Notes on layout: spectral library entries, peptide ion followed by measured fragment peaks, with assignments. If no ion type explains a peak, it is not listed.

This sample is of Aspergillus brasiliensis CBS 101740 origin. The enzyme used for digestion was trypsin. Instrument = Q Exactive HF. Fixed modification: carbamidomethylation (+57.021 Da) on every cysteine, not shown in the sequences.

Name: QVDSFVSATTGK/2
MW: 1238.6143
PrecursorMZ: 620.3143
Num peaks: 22
101.0713 21 a1
120.0809 79 immonium F
129.1021 47 y1-H2O
130.0856 19 y1-NH3
147.1120 24 y1
200.1385 100 a2
204.1330 29 y2
207.1127 17 SF-CO internal
210.1234 20 b2-H2O
211.1071 27 b2-NH3
228.1333 25 b2
235.1087 17 SF internal
305.1822 51 y3
325.1501 19 b3-H2O
406.2283 40 y4
413.1669 27 b4-NH3
564.2948 92 y6
611.3085 44 p-H2O++
663.3649 58 y7
810.4281 28 y8
897.4523 25 y9
1012.4845 54 y10
Estimated probability: 0.99

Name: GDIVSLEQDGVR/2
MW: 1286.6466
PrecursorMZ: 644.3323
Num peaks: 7
175.1188 32 y1
286.1389 66 b3
331.2082 32 y3
703.3372 27 y6
816.4293 35 y7
903.4481 100 y8
1002.5175 23 y9
Estimated probability: 0.99